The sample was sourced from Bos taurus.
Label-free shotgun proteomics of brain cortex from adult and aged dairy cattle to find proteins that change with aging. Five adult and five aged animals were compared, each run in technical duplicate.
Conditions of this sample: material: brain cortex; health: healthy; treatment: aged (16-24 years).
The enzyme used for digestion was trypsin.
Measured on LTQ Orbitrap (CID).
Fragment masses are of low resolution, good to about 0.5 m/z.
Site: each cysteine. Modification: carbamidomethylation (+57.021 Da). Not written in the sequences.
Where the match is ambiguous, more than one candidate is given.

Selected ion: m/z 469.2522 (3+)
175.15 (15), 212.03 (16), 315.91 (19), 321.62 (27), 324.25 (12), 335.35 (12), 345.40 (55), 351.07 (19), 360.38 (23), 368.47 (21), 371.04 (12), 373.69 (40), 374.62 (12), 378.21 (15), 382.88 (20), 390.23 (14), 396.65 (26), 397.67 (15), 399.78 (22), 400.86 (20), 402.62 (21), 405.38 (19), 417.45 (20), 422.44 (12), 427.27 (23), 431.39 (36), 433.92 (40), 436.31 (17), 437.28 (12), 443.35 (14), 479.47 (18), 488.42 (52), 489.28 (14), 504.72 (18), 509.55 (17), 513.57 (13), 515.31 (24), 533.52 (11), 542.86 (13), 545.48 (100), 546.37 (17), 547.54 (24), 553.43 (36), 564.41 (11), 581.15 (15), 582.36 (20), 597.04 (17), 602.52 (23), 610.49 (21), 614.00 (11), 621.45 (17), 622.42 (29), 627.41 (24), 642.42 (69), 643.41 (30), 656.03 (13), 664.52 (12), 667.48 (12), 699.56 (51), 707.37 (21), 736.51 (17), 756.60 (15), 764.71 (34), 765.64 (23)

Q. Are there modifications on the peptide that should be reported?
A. No, none to report.

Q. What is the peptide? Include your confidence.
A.
1. GRKGPGPGGPGGAGGAR (confidence 99%)

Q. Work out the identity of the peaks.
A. 545.48: y7, 642.42: y8, 345.40: b8-H2O++, 488.42: y6, 699.56: y9, 553.43: b6, 431.39: y5, 764.71: b9, 643.41: y8 iso1, 427.27: y11++, 360.38: y4, 382.88: b9++, 504.72: y13++, 597.04: y15++, 546.37: y7 iso1, 175.15: y1, 756.60: y10, 581.15: b15++, 489.28: y6 iso1

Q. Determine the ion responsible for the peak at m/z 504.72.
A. Assignment for m/z 504.72: y13++, i.e. the last 13 residues (PGPGGPGGAGGAR), charge 2+.

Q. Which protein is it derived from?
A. Neurogranin (NRGN, P35722), residues 52 to 68.